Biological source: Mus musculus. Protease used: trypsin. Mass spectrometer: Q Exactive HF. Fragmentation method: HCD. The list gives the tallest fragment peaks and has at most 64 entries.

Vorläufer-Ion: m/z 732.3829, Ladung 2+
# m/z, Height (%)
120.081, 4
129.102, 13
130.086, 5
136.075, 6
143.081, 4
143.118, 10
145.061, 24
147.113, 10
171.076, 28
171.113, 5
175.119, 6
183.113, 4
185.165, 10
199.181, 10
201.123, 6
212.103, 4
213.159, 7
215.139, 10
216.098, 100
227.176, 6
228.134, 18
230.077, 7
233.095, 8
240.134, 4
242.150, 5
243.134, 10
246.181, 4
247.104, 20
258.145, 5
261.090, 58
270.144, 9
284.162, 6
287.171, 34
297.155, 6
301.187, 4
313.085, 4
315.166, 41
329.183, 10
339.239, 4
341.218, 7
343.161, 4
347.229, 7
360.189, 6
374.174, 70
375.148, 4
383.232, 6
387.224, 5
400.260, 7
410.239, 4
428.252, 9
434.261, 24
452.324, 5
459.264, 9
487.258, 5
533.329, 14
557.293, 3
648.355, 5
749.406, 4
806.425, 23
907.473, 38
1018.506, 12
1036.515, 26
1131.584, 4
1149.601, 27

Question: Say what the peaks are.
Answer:
y1	147.113
y2	246.181
y3	347.229
y4	434.261
y5	533.329
y6	648.355
y7	749.406
y8	806.425
y9	907.473
y10	1036.515
y11	1149.601
b2	145.061
b3	216.098
b4	315.166
b5	428.252
b6	557.293
y1-H2O	129.102
y1-NH3	130.086
y10-H2O	1018.506
y11-H2O	1131.584
b4-H2O	297.155
b5-H2O	410.239
a4	287.171
int(AV-CO)	143.118
int(AV)	171.113
int(TV-H2O)	183.113
int(VL-CO)	185.165
int(TV)	201.123
int(VL)	213.159
int(LE-CO)	215.139
int(GAV)	228.134
int(LE)	243.134
int(GAVL)	341.218
int(VSTV)	387.224

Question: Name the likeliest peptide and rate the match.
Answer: SGAVLETGTDVSTVK
Confidence: high, 99%
Not ruled out: none found

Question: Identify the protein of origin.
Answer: Quinone oxidoreductase-like protein 2 (Cryzl2, Q3UNZ8), residues 90 to 104.